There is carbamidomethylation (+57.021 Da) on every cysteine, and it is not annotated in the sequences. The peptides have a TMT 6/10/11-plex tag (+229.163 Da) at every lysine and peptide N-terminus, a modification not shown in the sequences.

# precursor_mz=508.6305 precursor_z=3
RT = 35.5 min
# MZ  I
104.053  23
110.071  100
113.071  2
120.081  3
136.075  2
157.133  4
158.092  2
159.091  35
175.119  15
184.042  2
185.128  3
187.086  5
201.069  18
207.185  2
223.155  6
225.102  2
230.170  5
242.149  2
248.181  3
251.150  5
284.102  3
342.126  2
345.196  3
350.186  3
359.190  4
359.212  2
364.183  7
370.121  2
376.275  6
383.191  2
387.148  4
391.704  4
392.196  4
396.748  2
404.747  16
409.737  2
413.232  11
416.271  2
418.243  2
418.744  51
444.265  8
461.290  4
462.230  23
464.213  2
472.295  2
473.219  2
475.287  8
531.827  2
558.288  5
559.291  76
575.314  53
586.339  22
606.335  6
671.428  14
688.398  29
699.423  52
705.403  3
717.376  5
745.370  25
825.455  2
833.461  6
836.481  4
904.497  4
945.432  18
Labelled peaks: immonium H = 110.071; y1-17 = 158.092; y1 = 175.119; int. LH-28 = 223.155; intact tag = 230.170; int. LH = 251.150; b1 = 359.212; b6-18^2 = 409.737; y7^2 = 413.232; b6^2 = 418.744; y4 = 462.230; b2 = 472.295; b7^2 = 475.287; b8^2 = 531.827; y5-17 = 558.288; y5 = 575.314; b4 = 586.339; a5 = 671.428; y6 = 688.398; b5 = 699.423; y7 = 825.455; b6 = 836.481
Proposed peptide: ELGGLHILGTER - 0.99
PTMs: only the fixed ones; Chemical formula: C64[13C]4H115N18[15N]O20; Error: +1.7 ppm; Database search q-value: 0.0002; Protein match: Protein translocase subunit SecA (secA, A0A6P1ZP92); Protein's organism: Oceanidesulfovibrio marinus

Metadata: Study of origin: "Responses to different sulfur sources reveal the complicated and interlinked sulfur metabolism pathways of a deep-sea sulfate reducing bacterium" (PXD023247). Species sampled: Oceanidesulfovibrio marinus. Experimental condition: run type: fraction series; strain: CS1; material: cells. Protease: trypsin. MS2 spectra: HCD, acquired on Q Exactive Plus.